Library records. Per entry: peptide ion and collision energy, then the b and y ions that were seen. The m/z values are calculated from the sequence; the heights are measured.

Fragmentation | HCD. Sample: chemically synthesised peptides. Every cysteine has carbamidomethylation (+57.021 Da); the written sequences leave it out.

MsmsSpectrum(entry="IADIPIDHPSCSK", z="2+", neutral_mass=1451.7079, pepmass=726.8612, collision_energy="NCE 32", Mz=[1339.6311, 1268.5940, 1040.4829, 943.4302, 830.3461, 715.3192, 670.3192, 634.8006, 578.2603, 577.2872, 520.7451, 481.2075, 413.2395, 358.1632, 300.1554, 234.1448, 185.1284, 147.1128], RelativeIntensity=[2, 5, 96, 5, 12, 20, 3, 2, 39, 10, 40, 4, 5, 3, 100, 3, 11, 8], ann=["y12", "y11", "y9", "y8", "y7", "y6", "y12^2+", "y11^2+", "y5", "y10^2+", "y9^2+", "y4", "b4", "y6^2+", "b3", "y2", "b2", "y1"])

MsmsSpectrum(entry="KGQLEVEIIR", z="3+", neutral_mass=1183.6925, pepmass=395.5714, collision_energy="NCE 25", Mz=[897.5040, 784.4199, 758.4407, 655.3774, 629.3981, 556.3090, 530.3297, 427.2664, 401.2871, 315.2027, 314.1823, 288.2030, 278.6581, 201.1472, 186.1237, 175.1190], RelativeIntensity=[1, 7, 2, 23, 42, 59, 100, 37, 86, 4, 5, 42, 4, 5, 2, 34], ann=["b8", "b7", "y6", "b6", "y5", "b5", "y4", "b4", "y3", "y5^2+", "b3", "y2", "b5^2+", "y3^2+", "b2", "y1"])

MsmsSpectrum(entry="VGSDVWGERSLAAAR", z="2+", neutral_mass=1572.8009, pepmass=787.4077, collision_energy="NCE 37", Mz=[1417.7183, 1399.6964, 1328.6593, 1257.6222, 1186.5851, 1116.5908, 1073.5011, 986.4690, 930.5115, 744.4475, 737.8735, 709.3628, 665.8467, 644.3038, 629.3148, 608.3333, 588.3464, 558.7991, 501.3144, 465.7594, 458.2245, 437.2487, 388.2303, 372.7274, 359.1561, 317.1932, 246.1561, 244.1292, 175.1190, 157.0972], RelativeIntensity=[6, 8, 6, 5, 1, 1, 3, 3, 3, 2, 5, 3, 3, 4, 1, 100, 17, 9, 6, 3, 7, 1, 6, 11, 41, 5, 5, 5, 46, 9], ann=["y13", "b14", "b13", "b12", "b11", "y10", "b10", "b9", "y9", "y7", "y14^2+", "y13^2+", "y12^2+", "b6", "b12^2+", "y11^2+", "y6", "y10^2+", "y5", "y9^2+", "b5", "y8^2+", "y4", "y7^2+", "b4", "y3", "y2", "b3", "y1", "b2"])

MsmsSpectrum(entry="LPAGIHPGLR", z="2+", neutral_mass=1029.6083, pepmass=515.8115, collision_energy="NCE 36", Mz=[917.5316, 820.4788, 749.4417, 692.4202, 589.3456, 579.3362, 459.2694, 452.2867, 442.2773, 410.7430, 375.2245, 345.2245, 339.2027, 290.1717, 288.2030, 282.1812, 211.1441, 175.1190], RelativeIntensity=[26, 86, 58, 10, 2, 70, 100, 5, 95, 26, 18, 4, 22, 13, 4, 1, 16, 19], ann=["y9", "y8", "y7", "y6", "b6", "y5", "y9^2+", "b5", "y4", "y8^2+", "y7^2+", "y3", "b4", "y5^2+", "y2", "b3", "b2", "y1"])